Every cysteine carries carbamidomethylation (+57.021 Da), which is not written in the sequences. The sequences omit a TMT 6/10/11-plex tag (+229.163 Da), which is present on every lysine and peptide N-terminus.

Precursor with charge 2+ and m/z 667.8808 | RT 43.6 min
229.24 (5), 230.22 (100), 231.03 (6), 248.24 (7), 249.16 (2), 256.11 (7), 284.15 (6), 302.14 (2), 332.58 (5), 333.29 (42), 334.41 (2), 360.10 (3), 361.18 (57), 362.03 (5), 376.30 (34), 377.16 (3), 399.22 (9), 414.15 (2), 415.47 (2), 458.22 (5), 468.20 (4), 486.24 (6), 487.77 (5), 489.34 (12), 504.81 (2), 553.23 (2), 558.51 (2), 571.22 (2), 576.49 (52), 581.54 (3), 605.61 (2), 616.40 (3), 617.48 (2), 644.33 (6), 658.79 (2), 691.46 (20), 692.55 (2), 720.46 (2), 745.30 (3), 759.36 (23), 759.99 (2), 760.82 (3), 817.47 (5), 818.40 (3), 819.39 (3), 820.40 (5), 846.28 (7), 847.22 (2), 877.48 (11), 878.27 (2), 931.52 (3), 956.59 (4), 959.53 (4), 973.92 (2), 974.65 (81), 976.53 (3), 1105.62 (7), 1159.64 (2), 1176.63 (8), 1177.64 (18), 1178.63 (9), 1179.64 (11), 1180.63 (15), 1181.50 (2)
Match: MPWDSIK
Probability correct: 0.99
Modified residues: only the fixed ones
Formula: C56[13C]8H101N11[15N]2O15S
Share of listed intensity explained: 57%
Bonds covered: 6 of 6
Source protein: Endoplasmic reticulum metallopeptidase 1 (Ermp1, Q3UVK0)
Species: Mus musculus
Neutral mass: 1333.747 Da
Residues the ladder does not order: none
Peak annotations: y1 (376.30), y2 (489.34), y3 (576.49), y4 (691.46), y5 (877.48), y6 (974.65), y6(2+) (487.77), b1 (361.18), b2 (458.22), b3 (644.33), b4 (759.36), b5 (846.28), b6 (959.53), y6-H2O (956.59), a1 (333.29), a3 (616.40), a6 (931.52), b1 M+1 (362.03), y1 M+1 (377.16), y4 M+1 (692.55), b5 M+1 (847.22)

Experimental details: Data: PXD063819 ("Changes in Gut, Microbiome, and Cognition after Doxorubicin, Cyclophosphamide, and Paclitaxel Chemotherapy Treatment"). Biological source: Mus musculus. Proteins were proteolysed with trypsin. Run on Orbitrap Eclipse. Expect fragment mass errors of up to 0.5 m/z.